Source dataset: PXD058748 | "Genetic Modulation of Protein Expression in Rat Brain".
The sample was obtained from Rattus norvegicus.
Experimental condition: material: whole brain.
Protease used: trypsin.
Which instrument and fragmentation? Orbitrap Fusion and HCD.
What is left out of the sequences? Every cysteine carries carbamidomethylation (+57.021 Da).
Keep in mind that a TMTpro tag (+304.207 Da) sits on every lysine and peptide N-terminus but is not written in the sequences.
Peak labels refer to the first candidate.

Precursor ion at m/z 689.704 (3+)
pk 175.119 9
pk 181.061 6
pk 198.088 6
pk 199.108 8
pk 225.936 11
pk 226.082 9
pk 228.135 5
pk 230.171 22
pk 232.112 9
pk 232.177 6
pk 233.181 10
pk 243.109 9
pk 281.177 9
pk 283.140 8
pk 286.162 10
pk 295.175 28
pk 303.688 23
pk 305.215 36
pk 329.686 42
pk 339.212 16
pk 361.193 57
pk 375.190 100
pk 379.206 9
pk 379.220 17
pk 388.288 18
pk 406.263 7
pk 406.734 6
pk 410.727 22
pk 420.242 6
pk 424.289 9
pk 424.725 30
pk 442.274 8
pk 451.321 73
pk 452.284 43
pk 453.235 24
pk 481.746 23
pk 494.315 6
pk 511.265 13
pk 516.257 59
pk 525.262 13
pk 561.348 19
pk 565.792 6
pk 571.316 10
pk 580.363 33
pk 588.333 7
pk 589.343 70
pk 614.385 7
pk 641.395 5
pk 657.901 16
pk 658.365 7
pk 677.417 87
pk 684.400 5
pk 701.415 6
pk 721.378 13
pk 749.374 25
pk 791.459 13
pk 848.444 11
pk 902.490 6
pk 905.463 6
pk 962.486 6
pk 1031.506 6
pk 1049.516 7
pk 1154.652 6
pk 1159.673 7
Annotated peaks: {"451.32": "y1 +K", "580.36": "y2 +E", "677.42": "y3 +P", "339.21": "y3²⁺", "791.46": "y4 +N", "452.28": "b1 +F", "589.34": "b2 +H", "295.18": "b2²⁺", "749.37": "b3 +C", "375.19": "b3²⁺", "848.44": "b4 +V", "424.73": "b4²⁺", "905.46": "b5 +G", "453.24": "b5²⁺", "962.49": "b6 +G", "481.75": "b6²⁺", "1049.52": "b7 +S", "525.26": "b7²⁺", "902.49": "y5-NH3", "1031.51": "b7-H2O", "516.26": "b7-H2O²⁺", "565.79": "b8-H2O²⁺", "424.29": "a1", "561.35": "a2", "721.38": "a3", "228.14": "int VQ", "243.11": "int QN", "305.22": "intact tag"}
Assignment: FHCVGGSVQNPEK (99%)
PTMs: only the fixed ones; Theoretical neutral mass: 2066.0864 Da; Matched intensity: 64%; Bonds covered: 11 of 12; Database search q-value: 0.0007; Observed mass: 2066.090 Da; Order not fixed by the main ion series: V8-Q9